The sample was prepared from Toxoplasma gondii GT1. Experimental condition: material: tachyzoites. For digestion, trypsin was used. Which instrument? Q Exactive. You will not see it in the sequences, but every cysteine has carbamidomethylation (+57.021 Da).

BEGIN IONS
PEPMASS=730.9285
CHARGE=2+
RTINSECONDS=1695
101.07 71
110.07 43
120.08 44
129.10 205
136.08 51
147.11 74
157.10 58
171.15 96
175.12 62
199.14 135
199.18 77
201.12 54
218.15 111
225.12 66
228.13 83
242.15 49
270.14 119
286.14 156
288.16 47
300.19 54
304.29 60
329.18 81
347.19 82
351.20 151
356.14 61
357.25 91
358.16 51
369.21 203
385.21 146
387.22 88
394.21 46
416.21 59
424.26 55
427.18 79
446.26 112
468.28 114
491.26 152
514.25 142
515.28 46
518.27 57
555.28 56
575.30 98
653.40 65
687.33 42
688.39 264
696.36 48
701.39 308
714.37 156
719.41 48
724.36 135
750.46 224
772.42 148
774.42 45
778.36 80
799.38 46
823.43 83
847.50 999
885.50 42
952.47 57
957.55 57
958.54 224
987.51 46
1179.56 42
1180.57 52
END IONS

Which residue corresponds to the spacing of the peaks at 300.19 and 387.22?
The interval measures 87.03 and matches serine (S), residue mass 87.03.

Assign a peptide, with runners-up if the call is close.
* VVTSVQPPPAQPLK, probability 0.98

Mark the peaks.
101.07 -> imm(Q); 129.10 -> y(1)-H2O; 147.11 -> y(1); 171.15 -> a(2); 199.14 -> b(2); 270.14 -> internal-VTS-H2O; 288.16 -> internal-VTS; 300.19 -> b(3); 357.25 -> y(3); 369.21 -> b(4)-H2O; 387.22 -> b(4); 394.21 -> internal-PPAQ; 416.21 -> internal-TSVQ; 424.26 -> y(8)(2+); 468.28 -> b(5)-H2O; 491.26 -> internal-PPPAQ; 653.40 -> y(6); 750.46 -> y(7); 847.50 -> y(8); 958.54 -> b(10)-H2O